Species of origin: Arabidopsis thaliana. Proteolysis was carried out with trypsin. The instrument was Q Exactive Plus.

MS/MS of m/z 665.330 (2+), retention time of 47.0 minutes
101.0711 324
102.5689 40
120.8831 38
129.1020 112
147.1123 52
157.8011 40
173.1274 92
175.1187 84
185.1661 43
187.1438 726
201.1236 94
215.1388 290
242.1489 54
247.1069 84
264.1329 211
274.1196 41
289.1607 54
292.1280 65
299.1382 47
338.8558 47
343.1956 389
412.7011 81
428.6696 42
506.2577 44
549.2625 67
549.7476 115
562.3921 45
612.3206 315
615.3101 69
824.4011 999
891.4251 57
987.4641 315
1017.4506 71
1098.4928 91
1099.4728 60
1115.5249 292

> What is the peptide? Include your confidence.
TIQYPDSHVNR
Confidence: 0.99

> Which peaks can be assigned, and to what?
175.12 y1; 289.16 y2; 612.32 y5; 824.40 y7; 412.70 y7^2+; 987.46 y8; 1115.52 y9; 215.14 b2; 343.20 b3; 506.26 b4; 1098.49 y9-NH3; 549.26 y9-H2O^2+; 549.75 y9-NH3^2+; 187.14 a2; 242.15 int(IQ); 264.13 int(QY-CO); 292.13 int(QY); 101.07 imm Q

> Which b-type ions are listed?
b2, b3 and b4.

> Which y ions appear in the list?
y1, y2, y5, y7, y8 and y9.

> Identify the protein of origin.
Target of rapamycin complex subunit LST8-1 (LST8-1, Q9LV27), residues 30 to 40.